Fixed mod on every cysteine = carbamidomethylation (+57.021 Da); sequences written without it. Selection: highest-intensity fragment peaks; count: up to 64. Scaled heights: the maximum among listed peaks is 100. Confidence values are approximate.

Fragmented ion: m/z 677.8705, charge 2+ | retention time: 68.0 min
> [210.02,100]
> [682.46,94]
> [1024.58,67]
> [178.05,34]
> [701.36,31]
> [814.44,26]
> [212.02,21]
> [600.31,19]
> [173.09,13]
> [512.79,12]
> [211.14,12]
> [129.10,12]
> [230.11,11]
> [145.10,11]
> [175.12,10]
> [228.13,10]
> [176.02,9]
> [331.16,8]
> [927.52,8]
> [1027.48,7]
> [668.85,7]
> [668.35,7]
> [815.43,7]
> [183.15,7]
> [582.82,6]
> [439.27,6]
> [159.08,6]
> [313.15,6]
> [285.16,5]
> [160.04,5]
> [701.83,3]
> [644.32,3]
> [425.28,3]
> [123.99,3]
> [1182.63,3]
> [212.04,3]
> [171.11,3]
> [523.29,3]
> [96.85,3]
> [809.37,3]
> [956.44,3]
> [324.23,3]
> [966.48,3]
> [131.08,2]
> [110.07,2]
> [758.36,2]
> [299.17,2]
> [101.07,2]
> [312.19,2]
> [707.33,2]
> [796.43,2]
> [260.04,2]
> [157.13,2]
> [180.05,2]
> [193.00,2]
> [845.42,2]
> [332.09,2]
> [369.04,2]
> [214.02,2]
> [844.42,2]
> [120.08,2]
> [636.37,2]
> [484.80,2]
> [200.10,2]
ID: TAGTPLITPEGAAR, probability 0.99
PTMs: none; Molecular formula: C58H99N17O20; Calculated mass: 1353.7252 Da; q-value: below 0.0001; Protein's organism: Pseudomonas aeruginosa; Residues whose order the peaks leave open: T1-A2, P9-A13
Labelled peaks: [(175.12, "y(1)"), (600.31, "y(6)"), (701.36, "y(7)"), (814.44, "y(8)"), (927.52, "y(9)"), (1024.58, "y(10)"), (512.79, "y(10)^2"), (1182.63, "y(12)"), (173.09, "b(2)"), (230.11, "b(3)"), (331.16, "b(4)"), (796.43, "y(8)-18"), (582.82, "y(12)-18^2"), (313.15, "b(4)-18"), (523.29, "b(6)-18"), (636.37, "b(7)-18"), (145.10, "a(2)"), (200.10, "int. GAA"), (312.19, "int. TPL"), (324.23, "int. PLI"), (425.28, "int. TPLI")]

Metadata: Taxon: Pseudomonas aeruginosa PAO1. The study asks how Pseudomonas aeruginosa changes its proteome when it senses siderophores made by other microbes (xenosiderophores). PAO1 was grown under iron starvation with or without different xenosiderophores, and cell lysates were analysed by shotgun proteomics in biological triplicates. Cells lysed by sonication; protein precipitated with ammonium acetate in methanol, reduced, alkylated and digested with trypsin; nanoLC-MS/MS on an EASY-nLC 1000 with a Q Exactive Plus, label-free shotgun proteomics. Sample conditions: strain: PAO1; material: cell lysate; medium: iron-starvation medium. Protein cleavage by trypsin.